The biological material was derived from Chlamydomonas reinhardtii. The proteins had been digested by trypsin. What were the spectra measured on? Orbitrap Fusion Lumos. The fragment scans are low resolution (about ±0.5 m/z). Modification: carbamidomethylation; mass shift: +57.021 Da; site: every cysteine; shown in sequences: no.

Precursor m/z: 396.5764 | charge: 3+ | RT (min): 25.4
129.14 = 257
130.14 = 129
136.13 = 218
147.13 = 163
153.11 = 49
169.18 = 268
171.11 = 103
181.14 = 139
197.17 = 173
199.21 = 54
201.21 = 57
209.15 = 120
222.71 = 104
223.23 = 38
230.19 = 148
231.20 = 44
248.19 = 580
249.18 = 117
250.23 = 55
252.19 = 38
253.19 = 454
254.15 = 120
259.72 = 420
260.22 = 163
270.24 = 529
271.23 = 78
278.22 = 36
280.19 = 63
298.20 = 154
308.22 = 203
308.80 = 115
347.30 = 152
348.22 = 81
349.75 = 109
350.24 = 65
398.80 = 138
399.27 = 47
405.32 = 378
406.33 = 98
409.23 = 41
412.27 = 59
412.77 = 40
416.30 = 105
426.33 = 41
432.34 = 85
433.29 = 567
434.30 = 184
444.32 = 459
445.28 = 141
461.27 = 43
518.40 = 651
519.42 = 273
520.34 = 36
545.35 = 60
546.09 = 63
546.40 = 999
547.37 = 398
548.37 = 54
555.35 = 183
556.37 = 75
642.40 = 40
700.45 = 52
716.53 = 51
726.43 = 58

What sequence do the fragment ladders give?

With a charge of 3+, the precursor at m/z 396.5764 amounts to 1186.707 Da as a neutral molecule.

y-ion series, C-terminus onward, starting at 19.018 (water plus a proton):
y1 147.13: +128.11 = K/Q
y2 248.19: +101.06 = T
y3 347.30: +99.11 = V
y4 444.32: +97.02 = P
y5 545.35: +101.03 = T
y6 642.40: +97.05 = P
Interval from the last y ion to the full peptide (MH+): 545.31 = residues left unassigned

b ladder (N-terminus first), start = proton (1.007):
b2 270.24: +269.23 = maybe L/I + R; order not shown
b3 433.29: +163.05 = Y
b4 546.40: +113.11 = L/I

Together the steps give [gap 269.23]YLPTPVT(K/Q), with each open stretch written as its mass. L stands for leucine or isoleucine, which have the same mass.

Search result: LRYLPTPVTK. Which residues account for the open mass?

269.23 = LR (calculated 269.185)
The whole peptide comes to 1186.707 Da, against 1186.707 measured.

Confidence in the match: 0.99
Fragment matches: y1-H2O 129.14, immonium Y 136.13, y1 147.13, y4 2+ 222.71, y2-H2O 230.19, y2 248.19, b2-H2O 252.19, b2-NH3 253.19, b2 270.24, y3 347.30, a3 405.32, b3-NH3 416.30, y4-H2O 426.33, b3 433.29, b3 isotope 434.30, y4 444.32, y4 isotope 445.28, a4 518.40, y5 545.35, b4 546.40, b4 isotope 547.37, y6 642.40, b6-H2O 726.43